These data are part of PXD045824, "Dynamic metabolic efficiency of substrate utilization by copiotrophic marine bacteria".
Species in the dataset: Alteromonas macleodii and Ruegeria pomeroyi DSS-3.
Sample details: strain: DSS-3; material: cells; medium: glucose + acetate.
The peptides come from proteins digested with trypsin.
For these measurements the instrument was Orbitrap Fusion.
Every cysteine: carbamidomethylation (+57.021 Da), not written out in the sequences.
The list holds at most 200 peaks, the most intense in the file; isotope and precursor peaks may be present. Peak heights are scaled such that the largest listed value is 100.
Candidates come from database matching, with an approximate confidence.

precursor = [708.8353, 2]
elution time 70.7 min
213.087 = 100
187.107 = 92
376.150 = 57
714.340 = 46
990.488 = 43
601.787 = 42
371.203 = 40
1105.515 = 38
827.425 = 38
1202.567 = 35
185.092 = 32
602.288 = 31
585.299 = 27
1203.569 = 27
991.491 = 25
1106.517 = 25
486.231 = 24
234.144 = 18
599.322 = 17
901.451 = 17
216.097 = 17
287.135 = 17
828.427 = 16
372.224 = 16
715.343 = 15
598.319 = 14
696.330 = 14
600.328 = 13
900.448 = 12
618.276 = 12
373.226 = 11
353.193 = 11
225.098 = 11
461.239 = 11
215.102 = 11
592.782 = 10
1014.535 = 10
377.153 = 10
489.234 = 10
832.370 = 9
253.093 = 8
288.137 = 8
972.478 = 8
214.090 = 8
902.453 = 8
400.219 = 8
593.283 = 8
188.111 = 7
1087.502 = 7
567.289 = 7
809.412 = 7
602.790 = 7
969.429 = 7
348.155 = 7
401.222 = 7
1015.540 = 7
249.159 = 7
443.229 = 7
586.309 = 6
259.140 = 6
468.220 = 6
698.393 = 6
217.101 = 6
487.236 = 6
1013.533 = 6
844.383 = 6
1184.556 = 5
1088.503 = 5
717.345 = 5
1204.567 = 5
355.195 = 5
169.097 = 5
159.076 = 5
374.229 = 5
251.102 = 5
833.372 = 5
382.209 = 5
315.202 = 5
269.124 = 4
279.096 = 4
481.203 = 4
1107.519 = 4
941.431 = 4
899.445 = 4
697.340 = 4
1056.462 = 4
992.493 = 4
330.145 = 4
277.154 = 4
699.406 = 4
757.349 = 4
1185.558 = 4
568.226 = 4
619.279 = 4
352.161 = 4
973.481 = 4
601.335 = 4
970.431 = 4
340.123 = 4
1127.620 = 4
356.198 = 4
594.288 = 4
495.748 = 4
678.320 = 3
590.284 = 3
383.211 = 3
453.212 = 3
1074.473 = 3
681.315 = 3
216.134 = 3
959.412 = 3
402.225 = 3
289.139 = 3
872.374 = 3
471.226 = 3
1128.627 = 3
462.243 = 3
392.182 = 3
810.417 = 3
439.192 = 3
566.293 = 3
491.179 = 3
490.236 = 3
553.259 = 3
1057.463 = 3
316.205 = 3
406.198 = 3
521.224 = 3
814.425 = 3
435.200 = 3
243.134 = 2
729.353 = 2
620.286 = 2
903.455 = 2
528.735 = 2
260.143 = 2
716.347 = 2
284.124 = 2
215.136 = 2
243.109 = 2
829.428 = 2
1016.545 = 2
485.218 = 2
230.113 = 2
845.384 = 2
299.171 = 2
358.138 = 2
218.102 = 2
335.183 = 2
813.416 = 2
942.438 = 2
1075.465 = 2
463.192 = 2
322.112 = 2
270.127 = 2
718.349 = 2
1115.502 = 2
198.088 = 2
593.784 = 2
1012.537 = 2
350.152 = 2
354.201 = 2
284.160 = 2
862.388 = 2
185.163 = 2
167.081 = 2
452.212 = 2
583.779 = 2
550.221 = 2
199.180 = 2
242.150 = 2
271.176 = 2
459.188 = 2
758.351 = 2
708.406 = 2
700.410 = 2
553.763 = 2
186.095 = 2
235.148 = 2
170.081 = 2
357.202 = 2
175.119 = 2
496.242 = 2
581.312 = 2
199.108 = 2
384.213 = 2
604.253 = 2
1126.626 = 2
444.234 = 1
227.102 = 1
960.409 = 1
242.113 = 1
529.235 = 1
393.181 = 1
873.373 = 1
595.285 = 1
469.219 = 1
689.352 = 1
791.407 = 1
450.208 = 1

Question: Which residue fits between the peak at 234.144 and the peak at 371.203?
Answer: Subtraction gives 137.059, which matches the residue mass of histidine (H) (137.059).

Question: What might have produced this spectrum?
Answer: DVPDYLEVDHSK
Estimated probability: 99%

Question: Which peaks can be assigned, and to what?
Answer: y2 at 234.144; y3 at 371.203; y4 at 486.231; y5 at 585.299; y6 at 714.340; y7 at 827.425; y8 at 990.488; y8++ at 495.748; y9 at 1105.515; y9++ at 553.259; y10 at 1202.567; y10++ at 601.787; b2 at 215.102; b7 at 832.370; y2-H2O at 216.134; y3-H2O at 353.193; y4-H2O at 468.220; y5-H2O at 567.289; y6-H2O at 696.330; y7-H2O at 809.412; y8-H2O at 972.478; y9-H2O at 1087.502; y10-H2O at 1184.556; y10-H2O++ at 592.782; a2 at 187.107; a3 at 284.160; int(PD-CO) at 185.092; int(PD) at 213.087; int(HS) at 225.098; int(LE) at 243.134; int(YL-CO) at 249.159; int(DY-CO) at 251.102; int(DH) at 253.093; int(YL) at 277.154; int(DY) at 279.096; int(DHS-H2O) at 322.112; int(DHS) at 340.123; int(VDH) at 352.161; int(PDY) at 376.150; int(DYL) at 392.182; int(YLE) at 406.198; int(VDHS) at 439.192; int(EVDH) at 481.203; int(PDYL) at 489.234; int(DYLE) at 521.224; int(PDYLE) at 618.276; int(PDYLEV) at 717.345; int(PD-CO) 13C at 186.095; a2 13C at 188.111; int(PD) 13C at 214.090; y2 13C at 235.148; int(PDY) 13C at 377.153; int(DYL) 13C at 393.181; y4-H2O 13C at 469.219; y4 13C at 487.236; int(PDYL) 13C at 490.236; y9++ 13C at 553.763; y10-H2O++ 13C at 593.283; y10-H2O++ 13C2 at 593.784; y10++ 13C at 602.288; y10++ 13C2 at 602.790; int(PDYLE) 13C at 619.279; int(PDYLE) 13C2 at 620.286; y6 13C at 715.343; y6 13C2 at 716.347; int(PDYLEV) 13C at 718.349; y7-H2O 13C at 810.417; y7 13C at 828.427; y7 13C2 at 829.428; b7 13C at 833.372; y8-H2O 13C at 973.481; y8 13C at 991.491; y8 13C2 at 992.493; y9-H2O 13C at 1088.503; y9 13C at 1106.517; y9 13C2 at 1107.519; y10-H2O 13C at 1185.558; y10 13C at 1203.569; y10 13C2 at 1204.567

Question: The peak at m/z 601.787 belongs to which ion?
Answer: m/z 601.787 corresponds to y10++, i.e. the last 10 residues (PDYLEVDHSK), charge 2+.

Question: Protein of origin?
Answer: Small ribosomal subunit protein uS4 (rpsD, Q5LNM2, Ruegeria pomeroyi), residues 163 to 174.

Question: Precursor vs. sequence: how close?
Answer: From the calculated m/z, 708.8357, an error of -0.6 ppm follows.

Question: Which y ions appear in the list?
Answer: y2, y3, y4, y5, y6, y7, y8, y9 and y10.